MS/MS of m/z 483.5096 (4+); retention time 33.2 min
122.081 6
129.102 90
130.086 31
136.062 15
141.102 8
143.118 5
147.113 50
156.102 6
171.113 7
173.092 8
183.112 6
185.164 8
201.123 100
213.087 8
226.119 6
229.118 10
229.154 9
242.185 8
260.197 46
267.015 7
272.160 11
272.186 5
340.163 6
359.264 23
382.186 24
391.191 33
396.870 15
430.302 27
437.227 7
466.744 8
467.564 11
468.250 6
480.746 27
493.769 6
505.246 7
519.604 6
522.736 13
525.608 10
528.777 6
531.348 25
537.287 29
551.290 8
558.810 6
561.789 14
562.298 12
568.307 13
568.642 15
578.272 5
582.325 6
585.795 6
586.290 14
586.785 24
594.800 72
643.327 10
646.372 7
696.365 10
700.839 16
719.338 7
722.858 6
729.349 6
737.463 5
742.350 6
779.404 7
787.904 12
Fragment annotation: {"y1-H2O": 129.102, "y1-NH3": 130.086, "int AV-CO": 143.118, "y1": 147.113, "int AV": 171.113, "int TA": 173.092, "a2": 201.123, "int PD": 213.087, "int PQ": 226.119, "b2": 229.118, "y2-H2O": 242.185, "y2": 260.197, "int TAV": 272.160, "int PQN": 340.163, "y3": 359.264, "y4": 430.302, "y9++": 505.246, "y5": 531.348, "y10++": 561.789, "y15+++": 568.307, "y15+++ isotope": 568.642, "b5": 582.325, "b10-H2O++": 585.795, "b10-NH3++": 586.290, "b10++": 594.800, "b11++": 643.327, "y6": 646.372, "b6": 696.365, "b12++": 700.839, "y14++": 787.904}
First choice: DIKPQNLLLDPDTAVLK, carrying a calcium ion in place of two protons (+37.947 Da) at an undetermined site
Chance of being right: 90%
Source protein: Glycogen synthase kinase-3 beta (GSK3B, P49841)
Protein positions: 181-197
Species: Homo sapiens

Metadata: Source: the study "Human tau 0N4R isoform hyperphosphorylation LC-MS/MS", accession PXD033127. Organism(s): Homo sapiens. Recorded for this sample: material: recombinant tau 0N4R protein; genotype: wild type tau; treatment: PKA then GSK-3beta phosphorylation. Proteolysis was carried out with trypsin. Acquisition was done on Q Exactive.